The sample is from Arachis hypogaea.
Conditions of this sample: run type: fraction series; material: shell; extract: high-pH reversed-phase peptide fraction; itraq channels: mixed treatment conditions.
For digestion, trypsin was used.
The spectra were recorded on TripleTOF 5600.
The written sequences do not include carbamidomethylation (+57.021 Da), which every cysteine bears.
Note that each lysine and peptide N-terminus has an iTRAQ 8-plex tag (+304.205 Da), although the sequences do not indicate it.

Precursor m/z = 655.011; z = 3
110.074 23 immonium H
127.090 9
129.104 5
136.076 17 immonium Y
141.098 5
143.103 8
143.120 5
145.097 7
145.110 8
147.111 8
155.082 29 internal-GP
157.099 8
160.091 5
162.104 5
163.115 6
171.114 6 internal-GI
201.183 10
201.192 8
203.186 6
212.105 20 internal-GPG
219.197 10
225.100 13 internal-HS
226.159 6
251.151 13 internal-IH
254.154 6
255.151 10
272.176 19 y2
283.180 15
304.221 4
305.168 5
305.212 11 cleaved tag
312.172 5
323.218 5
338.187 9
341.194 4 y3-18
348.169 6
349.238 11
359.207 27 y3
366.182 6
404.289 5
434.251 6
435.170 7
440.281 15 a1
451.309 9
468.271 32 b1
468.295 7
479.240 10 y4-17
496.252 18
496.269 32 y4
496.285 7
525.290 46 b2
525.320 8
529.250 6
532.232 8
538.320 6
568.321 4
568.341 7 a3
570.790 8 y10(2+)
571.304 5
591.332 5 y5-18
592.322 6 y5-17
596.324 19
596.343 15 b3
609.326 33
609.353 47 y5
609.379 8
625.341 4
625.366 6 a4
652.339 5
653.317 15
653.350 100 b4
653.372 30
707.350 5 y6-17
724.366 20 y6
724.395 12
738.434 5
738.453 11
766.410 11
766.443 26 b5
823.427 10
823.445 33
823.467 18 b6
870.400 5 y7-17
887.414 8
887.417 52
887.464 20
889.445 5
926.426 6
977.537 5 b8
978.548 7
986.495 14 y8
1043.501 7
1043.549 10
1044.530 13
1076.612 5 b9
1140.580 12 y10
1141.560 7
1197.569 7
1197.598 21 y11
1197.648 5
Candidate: YGAGIGPGVYDIHSPR
Assignment confidence: almost certain
Not ruled out: none
Mods: only the fixed ones
Formula: C82[13C]7H135N24[15N]O25
Backbone bonds with an ion: 13 of 15
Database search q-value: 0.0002
Precursor neutral mass: 1962.011 Da
Order taken from the database: P7-G8, P15-R16